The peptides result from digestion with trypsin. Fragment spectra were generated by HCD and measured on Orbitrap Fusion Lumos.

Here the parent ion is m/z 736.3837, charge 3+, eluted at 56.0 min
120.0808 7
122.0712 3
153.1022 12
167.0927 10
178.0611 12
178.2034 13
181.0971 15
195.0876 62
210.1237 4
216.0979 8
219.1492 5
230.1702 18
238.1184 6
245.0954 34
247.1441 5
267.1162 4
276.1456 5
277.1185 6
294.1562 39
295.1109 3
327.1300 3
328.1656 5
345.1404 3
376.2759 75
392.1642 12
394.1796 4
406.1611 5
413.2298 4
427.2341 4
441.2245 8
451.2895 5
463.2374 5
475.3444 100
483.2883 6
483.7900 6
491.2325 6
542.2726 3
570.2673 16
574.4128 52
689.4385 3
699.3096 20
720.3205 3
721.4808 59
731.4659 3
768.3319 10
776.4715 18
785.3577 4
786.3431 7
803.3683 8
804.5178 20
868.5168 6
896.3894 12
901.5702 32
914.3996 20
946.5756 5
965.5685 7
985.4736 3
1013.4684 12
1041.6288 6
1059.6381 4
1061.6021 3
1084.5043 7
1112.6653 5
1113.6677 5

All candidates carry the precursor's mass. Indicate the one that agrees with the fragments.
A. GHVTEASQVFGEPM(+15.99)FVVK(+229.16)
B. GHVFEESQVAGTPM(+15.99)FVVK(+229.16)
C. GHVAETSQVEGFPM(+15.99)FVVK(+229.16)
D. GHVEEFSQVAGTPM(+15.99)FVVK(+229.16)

B fits best. Per candidate, the matched b and y ions number 9 for A, 16 for B, 9 for C and 14 for D.

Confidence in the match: 98%
Assigned peaks:
120.0808,immonium F
167.0927,a2
195.0876,b2
216.0979,SQ internal
219.1492,VF-CO internal
230.1702,tag ion
245.0954,PM(+15.99) internal
247.1441,VF internal
267.1162,M(+15.99)F-CO internal
276.1456,b3-H2O
277.1185,FE internal
294.1562,b3
295.1109,M(+15.99)F internal
327.1300,ESQ-H2O internal
345.1404,ESQ internal
376.2759,y1
392.1642,PM(+15.99)F internal
394.1796,M(+15.99)FV internal
406.1611,FEE internal
413.2298,a4
441.2245,b4
451.2895,y6-CH4SO²⁺
475.3444,y2
483.2883,y6²⁺
483.7900,y6²⁺+i
491.2325,PM(+15.99)FV internal
542.2726,a5
570.2673,b5
574.4128,y3
699.3096,b6
721.4808,y4
768.3319,b7-H2O
786.3431,b7
804.5178,y5-CH4SO
868.5168,y5
896.3894,b8-H2O
901.5702,y6-CH4SO
914.3996,b8
965.5685,y6
985.4736,a9
1013.4684,b9
1059.6381,y8-CH4SO
1084.5043,b10